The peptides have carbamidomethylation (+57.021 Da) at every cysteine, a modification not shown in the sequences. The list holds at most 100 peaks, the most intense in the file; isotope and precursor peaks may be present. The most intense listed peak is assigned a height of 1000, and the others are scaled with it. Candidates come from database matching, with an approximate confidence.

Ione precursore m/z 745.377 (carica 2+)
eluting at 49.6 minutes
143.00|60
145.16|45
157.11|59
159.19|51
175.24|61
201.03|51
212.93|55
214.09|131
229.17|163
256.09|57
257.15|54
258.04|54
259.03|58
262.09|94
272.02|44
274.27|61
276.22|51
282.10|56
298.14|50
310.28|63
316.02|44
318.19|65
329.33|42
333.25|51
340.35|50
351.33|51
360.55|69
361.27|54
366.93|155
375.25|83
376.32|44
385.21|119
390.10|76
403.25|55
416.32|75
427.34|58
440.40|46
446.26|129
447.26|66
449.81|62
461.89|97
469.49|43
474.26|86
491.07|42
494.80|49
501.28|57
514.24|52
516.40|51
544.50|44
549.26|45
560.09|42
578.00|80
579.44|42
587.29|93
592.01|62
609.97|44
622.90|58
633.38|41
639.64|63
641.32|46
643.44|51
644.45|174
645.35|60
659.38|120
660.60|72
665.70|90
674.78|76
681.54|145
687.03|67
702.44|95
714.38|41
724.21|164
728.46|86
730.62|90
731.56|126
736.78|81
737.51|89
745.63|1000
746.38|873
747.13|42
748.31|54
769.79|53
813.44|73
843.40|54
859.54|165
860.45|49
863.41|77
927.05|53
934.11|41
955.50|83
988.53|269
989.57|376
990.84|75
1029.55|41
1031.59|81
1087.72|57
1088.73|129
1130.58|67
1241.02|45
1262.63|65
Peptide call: LDSSVEEANVALSR [0.99]
Calculated monoisotopic mass: 1488.7420 Da
Intensity explained: 19%
Observed mass: 1488.739 Da
Interpreted peaks: 157.11 (y1-H2O), 175.24 (y1), 229.17 (b2), 262.09 (y2), 298.14 (b3-H2O), 375.25 (y3), 385.21 (b4-H2O), 403.25 (b4), 446.26 (y4), 474.26 (a5), 494.80 (y9²⁺), 544.50 (y10²⁺), 659.38 (y6), 813.44 (b8-H2O), 859.54 (y8), 860.45 (y8+i), 988.53 (y9), 1087.72 (y10)

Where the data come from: The sample derives from Methylorubrum extorquens PA1. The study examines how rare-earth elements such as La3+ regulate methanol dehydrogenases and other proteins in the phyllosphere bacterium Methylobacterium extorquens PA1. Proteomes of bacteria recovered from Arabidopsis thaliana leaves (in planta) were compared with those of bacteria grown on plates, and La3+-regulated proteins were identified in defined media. Sample conditions: strain: PA1; material: bacterial cells. The digesting enzyme was trypsin. The instrument was Orbitrap Fusion, and the fragmentation method was HCD. Expect fragment mass errors of up to 0.5 m/z.